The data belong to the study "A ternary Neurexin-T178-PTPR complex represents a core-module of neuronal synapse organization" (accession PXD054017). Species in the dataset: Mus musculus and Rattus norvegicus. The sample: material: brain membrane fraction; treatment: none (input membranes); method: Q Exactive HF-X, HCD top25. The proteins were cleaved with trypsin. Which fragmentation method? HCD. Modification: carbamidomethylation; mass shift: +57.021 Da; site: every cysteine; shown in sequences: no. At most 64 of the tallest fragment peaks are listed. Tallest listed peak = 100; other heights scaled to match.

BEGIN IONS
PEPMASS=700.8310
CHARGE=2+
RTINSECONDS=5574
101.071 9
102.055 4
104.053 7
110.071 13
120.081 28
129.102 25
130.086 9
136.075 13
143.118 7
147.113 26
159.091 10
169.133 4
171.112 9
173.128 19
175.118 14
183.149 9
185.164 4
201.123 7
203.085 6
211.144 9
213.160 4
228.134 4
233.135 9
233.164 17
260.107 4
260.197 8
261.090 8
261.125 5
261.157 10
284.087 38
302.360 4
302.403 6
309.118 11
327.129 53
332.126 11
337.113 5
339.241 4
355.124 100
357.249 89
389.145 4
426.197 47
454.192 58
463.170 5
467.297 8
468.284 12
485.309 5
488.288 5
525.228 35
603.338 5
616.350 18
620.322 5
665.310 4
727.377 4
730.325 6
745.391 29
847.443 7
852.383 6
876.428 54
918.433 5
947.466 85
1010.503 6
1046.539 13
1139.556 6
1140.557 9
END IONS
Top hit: [Gln->pyro-Glu]-QDGAVAMEMQPLK (99%)
Modifications: cyclisation to pyroglutamate on the N-terminus; Mass error: -0.1 ppm; Intensity explained: 77%; Cleavages seen: 10 of 12; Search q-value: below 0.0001
Annotated peaks: imm Q = 101.071; imm E = 102.055; imm M = 104.053; y1-H2O = 129.102; y1-NH3 = 130.086; internal-AV-CO = 143.118; y1 = 147.113; internal-AV = 171.112; internal-PL-CO = 183.149; internal-AM = 203.085; internal-PL = 211.144; internal-GAV = 228.134; internal-MQ = 260.107; y2 = 260.197; internal-ME = 261.090; b3 = 284.087; a4 = 327.129; internal-AME = 332.126; b4-H2O = 337.113; y3-H2O = 339.241; b4 = 355.124; y3 = 357.249; internal-EMQ = 389.145; a5 = 426.197; b5 = 454.192; internal-AMEM = 463.170; y4-H2O = 467.297; y4-NH3 = 468.284; y4 = 485.309; b6 = 525.228; y5 = 616.350; y6-H2O = 727.377; y6 = 745.391; y7 = 876.428; y8 = 947.466; y9 = 1046.539